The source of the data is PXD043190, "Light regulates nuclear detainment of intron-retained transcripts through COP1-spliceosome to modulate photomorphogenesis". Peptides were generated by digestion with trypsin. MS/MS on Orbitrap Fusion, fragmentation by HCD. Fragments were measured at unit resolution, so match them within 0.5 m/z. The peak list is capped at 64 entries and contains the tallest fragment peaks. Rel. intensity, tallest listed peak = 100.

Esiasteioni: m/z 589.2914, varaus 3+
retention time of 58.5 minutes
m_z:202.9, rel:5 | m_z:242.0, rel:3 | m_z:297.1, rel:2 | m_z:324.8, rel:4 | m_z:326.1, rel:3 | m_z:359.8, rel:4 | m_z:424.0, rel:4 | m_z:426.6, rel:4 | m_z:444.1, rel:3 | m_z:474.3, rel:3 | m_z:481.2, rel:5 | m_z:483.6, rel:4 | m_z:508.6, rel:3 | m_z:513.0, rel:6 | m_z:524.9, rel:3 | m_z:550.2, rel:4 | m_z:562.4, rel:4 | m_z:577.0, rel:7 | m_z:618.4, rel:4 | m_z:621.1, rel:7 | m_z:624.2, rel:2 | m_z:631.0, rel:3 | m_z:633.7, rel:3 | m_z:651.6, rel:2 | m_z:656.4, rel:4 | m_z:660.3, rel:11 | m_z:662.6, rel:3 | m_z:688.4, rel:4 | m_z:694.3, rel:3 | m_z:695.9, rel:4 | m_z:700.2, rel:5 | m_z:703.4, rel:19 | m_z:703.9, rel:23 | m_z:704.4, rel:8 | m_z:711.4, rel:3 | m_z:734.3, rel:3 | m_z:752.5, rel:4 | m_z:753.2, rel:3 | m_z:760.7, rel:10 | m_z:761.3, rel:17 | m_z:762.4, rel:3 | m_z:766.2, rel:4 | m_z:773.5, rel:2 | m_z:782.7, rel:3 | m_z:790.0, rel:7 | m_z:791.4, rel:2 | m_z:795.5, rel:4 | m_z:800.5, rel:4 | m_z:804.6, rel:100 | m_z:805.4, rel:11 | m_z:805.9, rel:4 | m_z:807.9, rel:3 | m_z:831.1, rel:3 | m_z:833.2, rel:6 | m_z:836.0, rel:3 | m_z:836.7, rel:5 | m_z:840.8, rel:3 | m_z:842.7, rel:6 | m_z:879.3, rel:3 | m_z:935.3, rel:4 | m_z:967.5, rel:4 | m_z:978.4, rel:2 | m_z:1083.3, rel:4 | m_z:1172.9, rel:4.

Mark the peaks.
y6 = 791.4 | y8²⁺ +QE = 524.9 | y11²⁺ +GGR = 660.3 | y12²⁺ +S = 703.4 | y13²⁺ +D = 761.3 | y14²⁺ +S = 804.6 | b8²⁺ = 359.8 | y6-H2O = 773.5

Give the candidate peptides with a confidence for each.
SASDSGGRQEGLLWFR (99%)

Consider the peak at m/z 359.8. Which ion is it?
m/z: 359.8 | Ion: b8²⁺ | Description: the first 8 residues (SASDSGGR), charge 2+

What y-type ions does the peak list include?
y6, y8, y11, y12, y13 and y14.

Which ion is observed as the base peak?
The ion observed at m/z 804.6 is y14²⁺. It represents the last 14 residues (SDSGGRQEGLLWFR), charge 2+.

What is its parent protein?
Probable protein phosphatase 2C 64 (PP2C64, Q5PNS9), residues 23 to 38.